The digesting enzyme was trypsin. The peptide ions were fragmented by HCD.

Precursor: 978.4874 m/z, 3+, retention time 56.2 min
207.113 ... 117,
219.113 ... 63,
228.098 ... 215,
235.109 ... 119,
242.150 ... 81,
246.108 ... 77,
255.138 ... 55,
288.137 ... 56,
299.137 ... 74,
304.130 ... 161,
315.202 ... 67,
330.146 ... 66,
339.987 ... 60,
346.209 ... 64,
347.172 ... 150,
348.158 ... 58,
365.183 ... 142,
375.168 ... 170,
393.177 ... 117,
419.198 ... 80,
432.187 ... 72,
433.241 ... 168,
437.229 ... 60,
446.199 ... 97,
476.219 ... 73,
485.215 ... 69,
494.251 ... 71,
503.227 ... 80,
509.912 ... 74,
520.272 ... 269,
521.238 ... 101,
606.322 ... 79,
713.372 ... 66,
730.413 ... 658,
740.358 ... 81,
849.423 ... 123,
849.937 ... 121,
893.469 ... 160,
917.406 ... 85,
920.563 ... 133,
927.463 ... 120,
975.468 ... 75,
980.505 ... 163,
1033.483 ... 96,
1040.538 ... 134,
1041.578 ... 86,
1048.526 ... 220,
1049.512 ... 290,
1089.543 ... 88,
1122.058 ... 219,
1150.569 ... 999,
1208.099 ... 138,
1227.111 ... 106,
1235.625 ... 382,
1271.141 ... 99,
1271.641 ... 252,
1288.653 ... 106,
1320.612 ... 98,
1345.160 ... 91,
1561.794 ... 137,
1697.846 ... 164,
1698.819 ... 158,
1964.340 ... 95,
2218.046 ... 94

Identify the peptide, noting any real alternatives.
ASSFAGIGFGNAGVHLC(cam)HGLSYPISSQAK
P(correct): 99%
Other possibilities: nothing close

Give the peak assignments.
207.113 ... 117 internal SF-CO,
219.113 ... 63 internal FA,
228.098 ... 215 b3-H2O,
235.109 ... 119 internal SF,
242.150 ... 81 internal AGI,
246.108 ... 77 b3,
255.138 ... 55 ?,
288.137 ... 56 ?,
299.137 ... 74 ?,
304.130 ... 161 ?,
315.202 ... 67 ?,
330.146 ... 66 internal SYP-H2O,
339.987 ... 60 ?,
346.209 ... 64 y3,
347.172 ... 150 ?,
348.158 ... 58 internal SYP,
365.183 ... 142 a4,
375.168 ... 170 b4-H2O,
393.177 ... 117 b4,
419.198 ... 80 ?,
432.187 ... 72 ?,
433.241 ... 168 y4,
437.229 ... 60 ?,
446.199 ... 97 b5-H2O,
476.219 ... 73 ?,
485.215 ... 69 ?,
494.251 ... 71 ?,
503.227 ... 80 b6-H2O,
509.912 ... 74 ?,
520.272 ... 269 y5,
521.238 ... 101 b6,
606.322 ... 79 ?,
713.372 ... 66 ?,
730.413 ... 658 y7,
740.358 ... 81 ?,
849.423 ... 123 y15 2+,
849.937 ... 121 ?,
893.469 ... 160 y8,
917.406 ... 85 ?,
920.563 ... 133 ?,
927.463 ... 120 y17 2+,
975.468 ... 75 ?,
980.505 ... 163 y9,
1033.483 ... 96 ?,
1040.538 ... 134 ?,
1041.578 ... 86 ?,
1048.526 ... 220 y20 2+,
1049.512 ... 290 ?,
1089.543 ... 88 ?,
1122.058 ... 219 y21 2+,
1150.569 ... 999 y22 2+,
1208.099 ... 138 ?,
1227.111 ... 106 y24-NH3 2+,
1235.625 ... 382 y24 2+,
1271.141 ... 99 y25 2+,
1271.641 ... 252 y25 2+ isotope,
1288.653 ... 106 ?,
1320.612 ... 98 ?,
1345.160 ... 91 ?,
1561.794 ... 137 ?,
1697.846 ... 164 y15,
1698.819 ... 158 ?,
1964.340 ... 95 ?,
2218.046 ... 94 ?

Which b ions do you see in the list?
b3, b4 and b6.

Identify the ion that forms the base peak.
mz=1150.569; ion=y22 2+; description=the last 22 residues (GFGNAGVHLCHGLSYPISSQAK), charge 2+